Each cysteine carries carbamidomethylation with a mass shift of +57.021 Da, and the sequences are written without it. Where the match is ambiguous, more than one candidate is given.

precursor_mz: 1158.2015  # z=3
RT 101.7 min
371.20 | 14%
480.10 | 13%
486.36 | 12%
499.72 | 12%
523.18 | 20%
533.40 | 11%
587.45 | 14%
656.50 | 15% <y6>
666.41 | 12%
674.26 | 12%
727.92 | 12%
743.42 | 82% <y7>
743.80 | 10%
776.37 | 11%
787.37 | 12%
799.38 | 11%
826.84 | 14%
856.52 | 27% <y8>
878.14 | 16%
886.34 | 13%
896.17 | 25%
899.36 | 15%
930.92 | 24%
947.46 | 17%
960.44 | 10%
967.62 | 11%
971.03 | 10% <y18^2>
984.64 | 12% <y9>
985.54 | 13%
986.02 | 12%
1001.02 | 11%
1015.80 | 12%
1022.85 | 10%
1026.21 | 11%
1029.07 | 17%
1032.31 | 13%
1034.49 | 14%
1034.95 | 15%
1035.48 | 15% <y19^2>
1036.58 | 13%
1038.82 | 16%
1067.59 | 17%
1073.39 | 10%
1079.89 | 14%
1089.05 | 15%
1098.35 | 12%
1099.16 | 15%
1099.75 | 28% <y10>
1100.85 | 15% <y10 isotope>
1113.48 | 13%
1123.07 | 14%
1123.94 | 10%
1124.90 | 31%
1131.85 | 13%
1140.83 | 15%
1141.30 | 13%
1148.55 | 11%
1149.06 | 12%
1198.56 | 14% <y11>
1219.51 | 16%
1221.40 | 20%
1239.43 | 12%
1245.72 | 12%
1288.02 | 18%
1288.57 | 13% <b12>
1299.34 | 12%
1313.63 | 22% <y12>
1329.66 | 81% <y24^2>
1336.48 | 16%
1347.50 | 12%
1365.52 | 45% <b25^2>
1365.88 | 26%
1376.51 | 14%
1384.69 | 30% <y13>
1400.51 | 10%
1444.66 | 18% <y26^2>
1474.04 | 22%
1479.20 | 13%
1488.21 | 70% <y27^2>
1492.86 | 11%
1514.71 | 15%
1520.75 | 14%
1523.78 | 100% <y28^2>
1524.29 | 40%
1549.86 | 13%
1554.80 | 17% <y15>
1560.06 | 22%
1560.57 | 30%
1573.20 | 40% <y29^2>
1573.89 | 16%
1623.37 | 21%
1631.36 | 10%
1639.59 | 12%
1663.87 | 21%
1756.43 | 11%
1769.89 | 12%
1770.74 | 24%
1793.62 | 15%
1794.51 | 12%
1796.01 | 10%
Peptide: EVVVASETDDDQDEDRDGIADVDQISPDALLK
Probability: 99%
Competing matches: none
Theoretical neutral mass: 3471.6013 Da; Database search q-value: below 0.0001; Source protein: Uncharacterized protein (AB1Y20_008381, A0AB34IT27)

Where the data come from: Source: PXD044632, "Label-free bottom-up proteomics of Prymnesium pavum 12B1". The specimen is from Prymnesium parvum. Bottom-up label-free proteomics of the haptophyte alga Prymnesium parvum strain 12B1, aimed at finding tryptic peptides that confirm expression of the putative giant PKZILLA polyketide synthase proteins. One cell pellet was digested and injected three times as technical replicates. Protease: trypsin. Spectra were acquired by CID fragmentation; the instrument was Orbitrap Fusion. Fragment tolerance: 0.5 m/z.